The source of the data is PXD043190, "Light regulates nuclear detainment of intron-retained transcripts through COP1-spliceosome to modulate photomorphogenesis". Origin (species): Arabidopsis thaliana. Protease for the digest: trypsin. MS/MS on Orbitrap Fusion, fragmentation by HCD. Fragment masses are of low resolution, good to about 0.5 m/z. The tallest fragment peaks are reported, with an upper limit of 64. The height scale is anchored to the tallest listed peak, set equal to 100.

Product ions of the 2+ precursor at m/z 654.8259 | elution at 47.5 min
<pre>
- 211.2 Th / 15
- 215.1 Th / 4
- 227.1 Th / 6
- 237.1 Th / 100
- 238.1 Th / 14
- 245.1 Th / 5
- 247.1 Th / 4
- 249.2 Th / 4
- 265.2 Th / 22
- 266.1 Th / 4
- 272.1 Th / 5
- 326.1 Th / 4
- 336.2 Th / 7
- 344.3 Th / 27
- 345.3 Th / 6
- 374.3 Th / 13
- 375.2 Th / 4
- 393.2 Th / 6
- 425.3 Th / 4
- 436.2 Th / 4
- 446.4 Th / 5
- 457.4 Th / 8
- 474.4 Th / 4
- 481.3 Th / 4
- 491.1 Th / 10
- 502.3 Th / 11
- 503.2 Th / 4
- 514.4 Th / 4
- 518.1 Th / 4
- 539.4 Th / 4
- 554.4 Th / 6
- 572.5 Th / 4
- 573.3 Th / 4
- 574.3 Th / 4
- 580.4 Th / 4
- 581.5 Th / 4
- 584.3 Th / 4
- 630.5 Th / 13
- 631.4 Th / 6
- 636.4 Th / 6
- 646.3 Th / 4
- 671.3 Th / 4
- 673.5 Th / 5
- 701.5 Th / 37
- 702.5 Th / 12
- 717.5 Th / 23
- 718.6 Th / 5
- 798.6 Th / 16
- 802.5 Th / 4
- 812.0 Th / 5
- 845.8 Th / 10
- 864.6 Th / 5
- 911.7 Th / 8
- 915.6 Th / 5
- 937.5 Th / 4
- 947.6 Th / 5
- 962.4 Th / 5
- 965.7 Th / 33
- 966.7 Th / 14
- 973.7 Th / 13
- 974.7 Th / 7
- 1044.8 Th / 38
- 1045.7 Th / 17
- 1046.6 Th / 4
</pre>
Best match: TYAGAKPEFPLD
Reliability: confident, 99%
Mods: none
Molecular formula: C61H89N13O19
Theoretical neutral mass: 1307.6398 Da
Error: -1.9 ppm
Bond coverage: 6 of 11
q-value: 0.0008
Measured neutral mass: 1307.637 Da
Cleavage: one end was not made by the enzyme
Residues whose order the peaks leave open: T1-Y2, P7-F9, P10-D12
Fragment ions:
237.1 → a_2
1044.8 → y_10
965.7 → b_9
344.3 → y_3
717.5 → y_6
265.2 → b_2
966.7 → b_9 iso1
973.7 → y_9
845.8 → y_7
974.7 → y_9 iso1
336.2 → b_3
393.2 → b_4
718.6 → y_6 iso1
947.6 → b_9-H2O
446.4 → b_5-H2O